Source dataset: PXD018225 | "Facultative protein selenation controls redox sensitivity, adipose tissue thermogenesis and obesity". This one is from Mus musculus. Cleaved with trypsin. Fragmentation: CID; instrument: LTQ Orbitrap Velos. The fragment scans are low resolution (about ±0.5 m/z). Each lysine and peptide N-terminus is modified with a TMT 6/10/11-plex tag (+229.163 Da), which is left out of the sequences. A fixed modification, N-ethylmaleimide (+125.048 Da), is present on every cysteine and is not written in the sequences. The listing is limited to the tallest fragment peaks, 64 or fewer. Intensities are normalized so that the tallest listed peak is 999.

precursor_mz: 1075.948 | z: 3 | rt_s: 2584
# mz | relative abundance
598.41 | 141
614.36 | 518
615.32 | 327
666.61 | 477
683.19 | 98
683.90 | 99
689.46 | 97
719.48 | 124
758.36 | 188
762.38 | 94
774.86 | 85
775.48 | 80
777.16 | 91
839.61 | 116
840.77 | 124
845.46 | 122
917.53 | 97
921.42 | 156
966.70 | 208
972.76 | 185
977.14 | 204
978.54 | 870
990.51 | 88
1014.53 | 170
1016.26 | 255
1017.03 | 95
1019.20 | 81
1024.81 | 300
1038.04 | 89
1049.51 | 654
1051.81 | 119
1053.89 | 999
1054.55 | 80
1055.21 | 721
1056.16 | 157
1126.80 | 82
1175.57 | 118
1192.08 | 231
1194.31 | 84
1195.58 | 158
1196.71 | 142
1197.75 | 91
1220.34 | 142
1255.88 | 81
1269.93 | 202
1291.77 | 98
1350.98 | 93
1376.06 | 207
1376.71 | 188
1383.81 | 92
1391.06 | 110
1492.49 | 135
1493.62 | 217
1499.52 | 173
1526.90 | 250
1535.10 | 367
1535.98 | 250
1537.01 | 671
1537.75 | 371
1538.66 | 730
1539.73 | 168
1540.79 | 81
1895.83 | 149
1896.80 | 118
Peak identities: {"689.46": "y4", "845.46": "y6", "666.61": "y8++", "966.70": "y14++", "1016.26": "y15++", "1291.77": "y20++", "1195.58": "b7", "598.41": "b7++", "775.48": "b11++", "1126.80": "b15++", "1196.71": "b7 M+1"}
Possible peptides:
1) GKFTTSDVAAIETDKEGVQNAK: good, 90%
Calculated monoisotopic mass: 3224.8064 Da; Protein match: Hexokinase-1 (Hk1, P17710); Protein positions: 388-409; Neutral mass: 3224.822 Da